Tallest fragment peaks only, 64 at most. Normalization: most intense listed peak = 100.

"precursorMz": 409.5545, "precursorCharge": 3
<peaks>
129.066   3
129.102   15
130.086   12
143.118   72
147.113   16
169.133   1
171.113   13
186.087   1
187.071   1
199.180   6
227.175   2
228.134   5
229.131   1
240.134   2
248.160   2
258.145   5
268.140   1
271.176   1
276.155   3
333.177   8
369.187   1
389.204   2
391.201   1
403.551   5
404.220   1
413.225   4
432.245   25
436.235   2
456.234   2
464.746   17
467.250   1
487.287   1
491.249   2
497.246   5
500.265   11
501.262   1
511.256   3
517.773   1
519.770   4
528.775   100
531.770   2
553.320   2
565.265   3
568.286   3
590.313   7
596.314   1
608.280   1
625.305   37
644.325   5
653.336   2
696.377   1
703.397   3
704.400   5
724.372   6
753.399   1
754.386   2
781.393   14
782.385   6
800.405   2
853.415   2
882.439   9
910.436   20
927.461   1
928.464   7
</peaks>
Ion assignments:
  147.113 y1 +K
  276.155 y2 +E
  333.177 y3 +G
  432.245 y4 +V
  644.325 y6 +PD
  436.235 y8(2+) +AR
  464.746 y9(2+) +G
  500.265 y10(2+) +A
  528.775 y11(2+) +G
  171.113 b2 +GL
  228.134 b3 +G
  129.102 y1-H2O
  130.086 y1-NH3
  258.145 y2-H2O
  456.234 y9-NH3(2+)
  519.770 y11-H2O(2+)
  389.204 b9-H2O(2+)
  467.250 b11-H2O(2+)
  531.770 b12-H2O(2+)
  143.118 a2
  403.551 precursor-H2O(3+)
  129.066 internal GA
  186.087 internal GAG
  187.071 internal GE
  369.187 internal RPD
Candidate: GLGAGARPDVGEK - 99%
Modified residues: none; Formula: C51H87N17O18; Calculated mass: 1225.6415 Da; Precursor mass error: +0.1 ppm; Precursor neutral mass: 1225.642 Da; Residues whose order the peaks leave open: G1-L2, A6-R7, P8-D9

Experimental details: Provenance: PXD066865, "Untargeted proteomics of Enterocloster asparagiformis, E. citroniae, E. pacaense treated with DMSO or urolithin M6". Conditions of this sample: material: cell lysate; treatment: vehicle (DMSO); time: 4 h. Protein cleavage by trypsin. Spectra from Orbitrap Fusion.